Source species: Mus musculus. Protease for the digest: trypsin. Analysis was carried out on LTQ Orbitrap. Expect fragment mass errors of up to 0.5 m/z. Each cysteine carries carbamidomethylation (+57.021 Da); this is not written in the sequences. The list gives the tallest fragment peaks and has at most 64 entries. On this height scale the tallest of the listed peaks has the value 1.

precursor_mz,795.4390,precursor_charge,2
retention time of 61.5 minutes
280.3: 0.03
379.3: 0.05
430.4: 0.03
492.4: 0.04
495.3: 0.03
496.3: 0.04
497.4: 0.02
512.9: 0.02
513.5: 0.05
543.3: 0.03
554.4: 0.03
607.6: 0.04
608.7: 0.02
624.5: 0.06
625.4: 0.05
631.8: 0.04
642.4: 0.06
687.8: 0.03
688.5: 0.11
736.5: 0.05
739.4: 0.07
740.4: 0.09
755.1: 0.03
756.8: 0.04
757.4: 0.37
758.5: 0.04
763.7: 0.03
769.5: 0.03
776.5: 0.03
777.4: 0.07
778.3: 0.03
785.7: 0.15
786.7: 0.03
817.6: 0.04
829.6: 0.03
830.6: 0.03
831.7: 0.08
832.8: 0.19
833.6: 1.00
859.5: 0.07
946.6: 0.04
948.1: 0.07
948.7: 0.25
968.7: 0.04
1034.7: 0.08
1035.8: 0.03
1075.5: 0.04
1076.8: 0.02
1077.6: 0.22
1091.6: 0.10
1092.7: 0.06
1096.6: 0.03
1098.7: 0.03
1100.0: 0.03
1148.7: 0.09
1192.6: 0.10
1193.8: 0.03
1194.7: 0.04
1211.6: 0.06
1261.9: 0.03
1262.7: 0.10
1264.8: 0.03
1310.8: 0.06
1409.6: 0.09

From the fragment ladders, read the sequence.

The neutral mass is 1588.863 Da for the 2+ precursor at m/z 795.4390.

y series, reading in from the C-terminus, initial value water plus a proton (19.018):
y2 280.3: +261.3 = perhaps C(+57.02) + T, or F + N, or M(+15.99) + N (order unknown)
y3 379.3: +99.0 = V
y4 492.4: +113.1 = L/I
y6 736.5: +244.1 = perhaps D + E, or F + P, or L/I + M, or M(+15.99) + P (order unknown)
y7 833.6: +97.1 = P
y8 948.7: +115.1 = D
y9 1077.6: +128.9 = E
y10 1148.7: +71.1 = A
y11 1262.7: +114.0 = N
Spacing between the final y ion and MH+: 327.2 = residues not identified by this step

b ions, from the N-terminus, starting at a proton (1.007):
b ion 513.5: +512.5 = residues not identified by this step
b ion 642.4: +128.9 = E
b ion 757.4: +115.0 = D
b ion 1098.7: +341.3 = residues not identified by this step
b ion 1211.6: +112.9 = L/I
b ion 1310.8: +99.2 = V
b ion 1409.6: +98.8 = V
What remains between the final b ion and the whole peptide (MH+, less water)? 162.3 = residues not identified by this step

The steps fix <327.2>NAEDP<244.1>LVV<162.3>, where a mass stands for residues that they leave open. Mass does not tell L from I, so L stands for either.

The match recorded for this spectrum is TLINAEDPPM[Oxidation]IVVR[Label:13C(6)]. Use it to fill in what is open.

The gap of 327.2 is TLI, calculated 327.216.
The gap of 244.1 is PM[Oxidation], calculated 244.088.
The gap of 162.3 is R[Label:13C(6)], calculated 162.121.
Total: 1588.859 Da calculated, 1588.863 Da from the precursor.

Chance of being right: 90%
Other contenders: TLINAEDPP[Oxidation]MIVVR[Label:13C(6)] (prob. 5%)
Assigned peaks, taking the likeliest candidate: 280.3 is y2, 379.3 is y3, 492.4 is y4, 736.5 is y6, 833.6 is y7, 948.7 is y8, 1077.6 is y9, 1148.7 is y10, 1262.7 is y11, 631.8 is y11++, 688.5 is y12++, 513.5 is b5, 642.4 is b6, 757.4 is b7, 1098.7 is b10, 1211.6 is b11, 1310.8 is b12, 1409.6 is b13, 495.3 is b5-H2O, 496.3 is b5-NH3, 624.5 is b6-H2O, 739.4 is b7-H2O, 740.4 is b7-NH3, 1194.7 is b11-NH3, 758.5 is b7 isotope